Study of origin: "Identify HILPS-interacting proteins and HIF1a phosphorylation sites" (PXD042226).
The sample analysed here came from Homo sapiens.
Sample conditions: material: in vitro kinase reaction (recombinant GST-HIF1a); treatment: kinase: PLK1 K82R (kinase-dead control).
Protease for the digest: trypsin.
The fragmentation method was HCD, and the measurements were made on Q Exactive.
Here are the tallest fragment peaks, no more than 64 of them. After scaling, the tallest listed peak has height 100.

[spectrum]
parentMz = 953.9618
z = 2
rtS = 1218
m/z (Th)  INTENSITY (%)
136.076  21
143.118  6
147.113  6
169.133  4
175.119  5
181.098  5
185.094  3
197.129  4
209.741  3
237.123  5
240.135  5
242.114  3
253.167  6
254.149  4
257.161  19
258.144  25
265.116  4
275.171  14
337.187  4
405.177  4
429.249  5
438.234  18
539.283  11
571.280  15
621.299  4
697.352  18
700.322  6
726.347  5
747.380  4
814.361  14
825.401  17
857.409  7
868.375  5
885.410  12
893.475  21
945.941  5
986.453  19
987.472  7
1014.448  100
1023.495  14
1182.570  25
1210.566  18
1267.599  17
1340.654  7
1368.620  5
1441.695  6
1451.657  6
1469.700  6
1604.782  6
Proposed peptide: LRE[+57.0215]DENAEPVGTTYQK (very low, 35%); [+57.0215]-LREDENAEPVGTTYQK (very low, 25%); LRED[+57.0215]ENAEPVGTTYQK (very low, 15%); other (very low, 25%)
Too few site-determining ions to place the modification firmly.
Observed mass: 1905.909 Da
Marked peaks (best match): 136.076 [Imm-Y]; 147.113 [y1]; 169.133 [int PV-CO]; 197.129 [int PV]; 237.123 [int TY-CO]; 253.167 [b2-NH3]; 254.149 [int PVG]; 257.161 [y2-H2O]; 258.144 [y2-NH3]; 265.116 [int TY]; 275.171 [y2]; 438.234 [y3]; 539.283 [y4]; 571.280 [b4]; 697.352 [y6]; 700.322 [b5]; 726.347 [y13++]; 814.361 [b6]; 857.409 [a7]; 868.375 [b7-NH3]; 885.410 [b7]; 893.475 [y8]; 986.453 [a8]; 1014.448 [b8]; 1182.570 [a10]; 1210.566 [b10]; 1267.599 [b11]; 1368.620 [b12]; 1441.695 [a13]; 1451.657 [y13]; 1469.700 [b13]